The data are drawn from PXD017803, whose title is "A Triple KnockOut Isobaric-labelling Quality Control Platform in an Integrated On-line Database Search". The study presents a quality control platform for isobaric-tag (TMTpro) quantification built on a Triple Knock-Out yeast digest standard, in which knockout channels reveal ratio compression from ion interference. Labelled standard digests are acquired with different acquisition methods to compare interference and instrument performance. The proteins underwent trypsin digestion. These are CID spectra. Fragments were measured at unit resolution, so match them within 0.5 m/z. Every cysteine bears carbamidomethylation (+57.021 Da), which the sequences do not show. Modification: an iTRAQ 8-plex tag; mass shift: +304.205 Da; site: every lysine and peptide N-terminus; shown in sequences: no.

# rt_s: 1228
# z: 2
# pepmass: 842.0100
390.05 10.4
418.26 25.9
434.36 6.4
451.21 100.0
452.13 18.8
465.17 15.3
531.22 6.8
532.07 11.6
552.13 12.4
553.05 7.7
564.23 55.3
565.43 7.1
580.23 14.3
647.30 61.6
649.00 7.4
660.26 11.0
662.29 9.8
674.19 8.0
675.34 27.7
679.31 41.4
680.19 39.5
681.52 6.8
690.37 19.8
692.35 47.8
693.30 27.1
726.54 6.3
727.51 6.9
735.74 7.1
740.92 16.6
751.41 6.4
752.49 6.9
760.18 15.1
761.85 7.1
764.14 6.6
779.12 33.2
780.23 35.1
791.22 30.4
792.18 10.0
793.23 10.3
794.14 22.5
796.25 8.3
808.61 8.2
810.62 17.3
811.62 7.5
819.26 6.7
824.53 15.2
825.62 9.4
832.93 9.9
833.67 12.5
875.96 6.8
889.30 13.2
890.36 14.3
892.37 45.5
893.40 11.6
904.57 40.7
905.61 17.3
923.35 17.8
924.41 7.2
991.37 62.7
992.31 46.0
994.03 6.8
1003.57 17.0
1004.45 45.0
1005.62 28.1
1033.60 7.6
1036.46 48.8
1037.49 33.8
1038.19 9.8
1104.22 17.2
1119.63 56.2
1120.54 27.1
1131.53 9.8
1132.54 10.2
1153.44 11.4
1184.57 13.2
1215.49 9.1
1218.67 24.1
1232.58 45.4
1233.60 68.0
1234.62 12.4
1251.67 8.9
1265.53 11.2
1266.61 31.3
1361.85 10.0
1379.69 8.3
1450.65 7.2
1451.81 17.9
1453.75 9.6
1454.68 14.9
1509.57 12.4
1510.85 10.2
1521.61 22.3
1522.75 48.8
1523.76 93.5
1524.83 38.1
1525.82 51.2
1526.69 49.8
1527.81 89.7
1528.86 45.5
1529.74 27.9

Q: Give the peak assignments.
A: 451.21 (y1 +K), 564.23 (y2 +I), 692.35 (y3 +Q), 904.57 (y5 +LV), 1003.57 (y6 +V), 1131.53 (y7 +Q), 1218.67 (y8 +S), 465.17 (b1 +C), 552.13 (b2 +S), 892.37 (b5 +QVL), 991.37 (b6 +V), 1119.63 (b7 +Q), 1232.58 (b8 +I), 675.34 (y3-NH3), 662.29 (b3-H2O), 1215.49 (b8-NH3), 832.93 (parent-H2O²⁺), 452.13 (y1 13C), 693.30 (y3 13C), 893.40 (b5 13C), 905.61 (y5 13C), 992.31 (b6 13C), 1120.54 (b7 13C)

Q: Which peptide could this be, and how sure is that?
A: CSQVLVQIK
Estimated confidence: 99%

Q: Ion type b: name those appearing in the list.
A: b1, b2, b5, b6, b7 and b8.